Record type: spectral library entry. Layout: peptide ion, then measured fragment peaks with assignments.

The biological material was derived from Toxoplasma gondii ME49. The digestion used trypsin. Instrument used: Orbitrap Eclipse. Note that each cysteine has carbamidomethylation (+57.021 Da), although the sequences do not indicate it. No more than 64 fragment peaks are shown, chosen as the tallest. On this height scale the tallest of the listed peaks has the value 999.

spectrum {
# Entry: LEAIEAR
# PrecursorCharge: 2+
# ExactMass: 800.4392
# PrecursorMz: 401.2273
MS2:
72.081, 52
74.060, 15
84.044, 64 immonium E-H2O
84.081, 43
86.096, 999 immonium L/I
102.055, 112 immonium E
106.048, 18
110.071, 154
112.086, 26 immonium R-NH3
114.066, 15
115.086, 21
116.070, 35
120.081, 73
129.102, 45
130.086, 29
136.075, 57
147.113, 33
155.081, 20
157.133, 105 int(AI-CO)
158.092, 74 y1-NH3
173.092, 40 int(EA-CO)
175.119, 232 y1
183.076, 24 int(EA-H2O)
185.128, 98 int(AI)
185.165, 14
197.128, 38
201.087, 90 int(EA)
209.140, 41
209.165, 30
215.139, 463 a2
227.175, 23
229.129, 60 y2-NH3
232.141, 22
237.160, 38
243.134, 249 b2
246.156, 335 y2
260.198, 13
272.125, 17
288.203, 25
296.162, 16 b3-H2O
314.171, 85 b3
340.162, 57
357.188, 17 y3-H2O
358.172, 37 y3-NH3
375.199, 142 y3
383.266, 50
391.196, 13
418.204, 23
454.776, 19
488.283, 137 y4
504.279, 26
517.275, 29
518.275, 38
542.292, 27 y5-NH3
559.319, 866 y5
562.813, 18
565.309, 54
574.260, 19
616.341, 19
617.345, 50
664.378, 26
668.339, 17
670.350, 87 y6-H2O
688.362, 456 y6
}
Certainty: near certain

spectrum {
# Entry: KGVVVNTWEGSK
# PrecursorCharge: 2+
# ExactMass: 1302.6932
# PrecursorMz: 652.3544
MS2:
110.071, 222
129.102, 490 y1-H2O
130.086, 169 y1-NH3
146.092, 88
147.113, 186 y1
167.326, 65
186.124, 87 b2
201.087, 176
234.144, 139 y2
240.099, 218
267.181, 67 b3-H2O
285.191, 87 b3
291.167, 204 y3
311.137, 132
356.270, 92 a4
384.263, 200 b4
400.164, 87
455.336, 95 a5
483.334, 147 b5
486.235, 141
486.731, 108
539.237, 74
542.272, 120
572.305, 172
576.313, 89
588.286, 73 y5-H2O
606.292, 138 y5
618.296, 194
618.794, 225
634.294, 94
643.323, 999
643.843, 175 prec-NH3²⁺
646.354, 172
647.357, 195
691.824, 116
692.334, 211
707.343, 134 y6
719.374, 132
769.374, 92
775.408, 99
776.398, 194
787.372, 215
804.382, 78
804.890, 119
821.384, 467 y7
834.396, 140
835.409, 153
846.431, 132
847.440, 308
904.930, 101
920.456, 668 y8
955.499, 206
971.469, 101
976.497, 134
983.497, 178
984.499, 180
1019.522, 471 y9
1046.506, 88
1047.524, 465
1070.558, 80 b10
1118.603, 181 y10
1157.604, 115 b11
1158.562, 78
1175.617, 621 y11
}
Certainty: near certain

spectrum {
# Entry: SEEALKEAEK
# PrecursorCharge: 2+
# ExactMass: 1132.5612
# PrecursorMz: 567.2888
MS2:
84.080, 143 immonium K-NH3
86.096, 45 immonium L/I
102.055, 82 immonium E
126.054, 37
126.638, 27
129.101, 370 y1-H2O
130.085, 190 y1-NH3
144.064, 45
147.112, 313 y1
148.885, 52
148.895, 58
148.916, 53
154.049, 122
171.075, 122
189.069, 49
189.086, 765 a2
199.070, 38 b2-H2O
201.087, 77 int(EA)
217.081, 932 b2
240.133, 43
242.186, 49 int(LK)
258.144, 91 y2-H2O
259.094, 37 int(EE)
276.155, 58 y2
328.116, 44 b3-H2O
330.127, 46 int(EEA)
346.123, 335 b3
347.191, 159 y3
374.655, 37
394.730, 73 y7²⁺
399.153, 53 b4-H2O
417.160, 306 b4
442.267, 51 int(EALK)
450.244, 358 y8-H2O²⁺
458.222, 153 y4-H2O
459.249, 523 y8²⁺
476.233, 271 y4
502.249, 47 a5
514.765, 192 y9-H2O²⁺
523.771, 228 y9²⁺
530.245, 113 b5
535.290, 42
540.279, 58
553.299, 63
558.281, 204 prec-H2O²⁺
561.000, 77
561.335, 75
571.306, 154
586.318, 48 y5-H2O
604.328, 440 y5
642.342, 156
686.839, 60
699.405, 61 y6-H2O
717.411, 572 y6
771.388, 149
787.383, 113 b7
788.447, 725 y7
858.417, 171 b8
881.457, 46
899.478, 228 y8-H2O
917.489, 999 y8
963.459, 71
987.460, 212 b9
1005.461, 94
}
Certainty: near certain

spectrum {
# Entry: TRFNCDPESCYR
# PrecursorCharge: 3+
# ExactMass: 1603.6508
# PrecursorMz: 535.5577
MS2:
110.070, 92
120.080, 269 immonium F
129.101, 200
130.085, 87
133.042, 99 immonium C(cam)
136.075, 66 immonium Y
147.112, 145
157.133, 119
173.127, 86
175.118, 165 y1
181.521, 87
185.128, 108
199.107, 92 int(PE-CO)
201.122, 72
212.102, 53
227.103, 76 int(PE)
234.144, 67
237.626, 51
241.129, 164 b2-NH3
258.154, 91 b2
294.649, 65
321.155, 62 y2-NH3
340.153, 57 b5²⁺
343.646, 53
397.169, 51 y6-H2O²⁺
405.224, 57 b3
406.174, 197 y6²⁺
426.201, 62
435.737, 265
486.259, 54
498.212, 114 y3
503.014, 57
519.266, 302 b4
526.270, 79
529.259, 51
570.789, 81
585.244, 668 y4
588.290, 136
606.299, 87
614.301, 106
637.313, 181
639.300, 53
670.299, 52
679.297, 100 b5
687.843, 68
689.314, 55
696.276, 160 y5-H2O
710.383, 81
714.285, 421 y5
722.337, 102
734.355, 60
735.362, 154
738.364, 245
741.362, 60
773.414, 57
775.321, 81
793.331, 56 y6-H2O
794.322, 721 b6
811.339, 999 y6
870.466, 165
885.434, 162
923.446, 52
926.368, 57 y7
956.448, 93
}
Certainty: near certain

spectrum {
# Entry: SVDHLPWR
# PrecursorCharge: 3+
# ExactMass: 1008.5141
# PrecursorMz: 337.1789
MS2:
83.060, 47
84.044, 417
84.081, 118
86.096, 505 immonium L/I
87.055, 103
101.071, 430
110.071, 697 immonium H
112.087, 52 immonium R-NH3
114.091, 163
116.070, 65
120.081, 134
125.071, 97
129.102, 147
130.050, 108
130.065, 83
130.086, 54
136.076, 46
136.087, 47
139.086, 45
141.102, 44
147.113, 55
158.092, 88 y1-NH3
159.092, 86 immonium W
159.113, 701 a2
163.087, 67
166.061, 43
173.129, 44
175.119, 663 y1
180.076, 68
181.097, 368
191.081, 422
207.100, 389
208.072, 44
208.108, 246
209.092, 542
223.155, 156 int(HL-CO)
225.098, 343 int(DH-CO)
226.118, 70
229.629, 45 y3²⁺
235.083, 148
236.066, 168
240.134, 52
251.150, 93 int(HL)
253.093, 888 int(DH)
256.145, 72 int(PW-CO)
284.140, 121 int(PW)
299.149, 52
319.141, 75
327.145, 59
334.150, 48
344.172, 126 y2-NH3
352.161, 128 int(VDH)
354.700, 56 y5²⁺
361.198, 171 y2
366.177, 107 int(DHL)
371.183, 41
411.199, 64 a4
439.194, 42 b4
440.239, 66 y3-H2O
441.224, 206 y3-NH3
458.250, 999 y3
554.309, 44 y4-NH3
571.333, 412 y4
708.387, 40 y5
}
Certainty: near certain

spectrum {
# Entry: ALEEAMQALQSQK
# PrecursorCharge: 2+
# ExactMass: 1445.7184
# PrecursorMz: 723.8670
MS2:
120.080, 201
129.102, 220 y1-H2O
136.076, 98
147.113, 206 y1
157.133, 810 a2
173.128, 251
185.128, 693 b2
201.088, 68 int(EA)
201.123, 109
215.139, 82 int(LE-CO)
216.098, 97 int(QS)
218.151, 83
231.098, 80 int(EE-CO)
241.081, 93 int(EE-H2O)
243.134, 112 int(LE)
256.166, 62
259.092, 180 int(EE)
260.107, 77 int(MQ)
275.172, 98 y2
312.119, 193 int(EEA-H2O)
314.172, 230 b3
330.129, 194 int(EEA)
331.144, 79 int(AMQ)
362.204, 498 y3
372.177, 85 int(LEE)
400.175, 79
401.168, 119
402.183, 72 int(AMQA)
443.214, 143 b4
469.227, 95
472.251, 160 y4-H2O
473.234, 211 y4-NH3
486.255, 65 a5
490.264, 381 y4
514.253, 131 b5
515.267, 89
603.349, 369 y5
642.268, 78
645.291, 62 b6
674.385, 707 y6
714.840, 71
760.025, 62
768.369, 66
784.422, 93
785.415, 318 y7-NH3
802.444, 582 y7
844.391, 101 b8
898.442, 67
916.449, 83 y8-NH3
927.466, 228
933.483, 999 y8
969.445, 68
970.436, 98
984.475, 63
984.973, 95
987.496, 118 y9-NH3
1004.520, 851 y9
1102.572, 68
1115.543, 138 y10-H2O
1116.515, 93
1133.564, 643 y10
1244.598, 82 y11-H2O
1262.607, 506 y11
1318.650, 147
}
Certainty: near certain